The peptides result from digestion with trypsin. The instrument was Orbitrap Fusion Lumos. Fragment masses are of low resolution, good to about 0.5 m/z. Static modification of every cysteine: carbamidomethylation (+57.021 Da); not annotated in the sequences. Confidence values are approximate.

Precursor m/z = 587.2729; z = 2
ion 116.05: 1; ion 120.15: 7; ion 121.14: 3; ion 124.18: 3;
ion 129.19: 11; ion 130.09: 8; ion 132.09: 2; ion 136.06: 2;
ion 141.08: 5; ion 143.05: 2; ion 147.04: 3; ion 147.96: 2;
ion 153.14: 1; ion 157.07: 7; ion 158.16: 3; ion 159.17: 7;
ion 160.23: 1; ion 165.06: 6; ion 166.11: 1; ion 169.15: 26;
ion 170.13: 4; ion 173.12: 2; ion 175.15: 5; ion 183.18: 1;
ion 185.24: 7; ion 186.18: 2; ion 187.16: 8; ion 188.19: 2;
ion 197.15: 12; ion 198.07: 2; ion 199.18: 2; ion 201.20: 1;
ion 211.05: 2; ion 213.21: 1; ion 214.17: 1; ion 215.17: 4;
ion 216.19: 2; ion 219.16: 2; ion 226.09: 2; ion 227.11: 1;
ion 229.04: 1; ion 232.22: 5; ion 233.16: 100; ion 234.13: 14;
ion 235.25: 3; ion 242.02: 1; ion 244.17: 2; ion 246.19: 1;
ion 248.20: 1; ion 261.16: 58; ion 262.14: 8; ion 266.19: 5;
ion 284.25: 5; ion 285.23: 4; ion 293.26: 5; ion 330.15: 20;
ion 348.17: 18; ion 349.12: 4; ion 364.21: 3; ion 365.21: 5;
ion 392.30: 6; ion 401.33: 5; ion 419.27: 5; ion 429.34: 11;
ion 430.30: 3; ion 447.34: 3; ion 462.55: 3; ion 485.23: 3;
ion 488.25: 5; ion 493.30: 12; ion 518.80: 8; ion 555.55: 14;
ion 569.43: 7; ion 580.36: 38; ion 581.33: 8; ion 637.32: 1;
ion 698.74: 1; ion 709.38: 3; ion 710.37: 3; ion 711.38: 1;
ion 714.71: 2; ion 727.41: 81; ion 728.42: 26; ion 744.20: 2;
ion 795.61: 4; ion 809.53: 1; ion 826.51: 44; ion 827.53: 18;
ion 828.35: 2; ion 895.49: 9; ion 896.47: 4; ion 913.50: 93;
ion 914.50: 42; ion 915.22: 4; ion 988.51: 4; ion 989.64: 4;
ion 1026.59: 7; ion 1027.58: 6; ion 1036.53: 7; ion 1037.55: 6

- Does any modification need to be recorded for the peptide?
  Yes, the peptide bears oxidation on M1.

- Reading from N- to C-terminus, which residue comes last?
  Arginine (R).

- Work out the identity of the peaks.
  y1 +R 175.15
y2 +G 232.22
y3 +C 392.30
y4 +T 493.30
y5 +S 580.36
y6 +F 727.41
y6++ 364.21
y7 +V 826.51
y8 +S 913.50
y9 +L 1026.59
b2 +M(+15.99)L 261.16
b3 +S 348.17
b4 +V 447.34
y2-NH3 215.17
y6-H2O 709.38
y6-NH3 710.37
y8-H2O 895.49
b3-H2O 330.15
b4-H2O 429.34
a2 233.16
a4 419.27
y5 iso1 581.33
y6-NH3 iso1 711.38
y6 iso1 728.42
y7 iso1 827.53
y8 iso1 914.50
y9 iso1 1027.58

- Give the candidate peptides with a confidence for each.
  * M(+15.99)LSVFSTCGR (0.99)

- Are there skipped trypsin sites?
  No missed cleavages.